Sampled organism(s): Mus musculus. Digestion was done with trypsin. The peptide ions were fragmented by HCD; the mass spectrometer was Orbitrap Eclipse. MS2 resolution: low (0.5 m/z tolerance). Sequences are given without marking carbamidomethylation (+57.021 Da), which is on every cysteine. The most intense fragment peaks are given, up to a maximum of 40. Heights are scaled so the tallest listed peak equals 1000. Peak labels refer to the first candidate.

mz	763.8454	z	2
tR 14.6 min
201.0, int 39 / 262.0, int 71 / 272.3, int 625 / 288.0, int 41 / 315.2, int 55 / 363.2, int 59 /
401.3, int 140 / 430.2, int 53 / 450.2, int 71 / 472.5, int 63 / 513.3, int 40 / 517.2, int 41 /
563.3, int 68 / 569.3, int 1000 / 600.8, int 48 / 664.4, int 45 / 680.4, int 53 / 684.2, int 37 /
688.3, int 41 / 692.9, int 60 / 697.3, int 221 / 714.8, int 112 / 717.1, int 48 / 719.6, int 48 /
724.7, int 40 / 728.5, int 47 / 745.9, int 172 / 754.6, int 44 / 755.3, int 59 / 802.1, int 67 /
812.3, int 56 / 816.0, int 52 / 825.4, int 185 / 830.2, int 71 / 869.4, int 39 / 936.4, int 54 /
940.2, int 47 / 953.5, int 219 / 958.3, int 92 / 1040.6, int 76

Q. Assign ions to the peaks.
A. 272.3 y2, 315.2 b4, 401.3 y3, 430.2 b5, 569.3 y5, 664.4 y12 2+, 680.4 y6-NH3, 684.2 b8-H2O, 692.9 y13 2+, 697.3 y6, 728.5 y14 2+, 812.3 b9-H2O, 825.4 y7, 830.2 b9, 936.4 y8-NH3, 953.5 y8, 958.3 b10, 1040.6 y9

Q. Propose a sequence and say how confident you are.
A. AAGDDGSQQQPAEPR
Conf.: 0.99

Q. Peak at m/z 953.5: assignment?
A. The annotation at m/z 953.5 is y8, which stands for the last 8 residues (QQQPAEPR), charge 1+.

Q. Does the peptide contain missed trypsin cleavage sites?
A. No.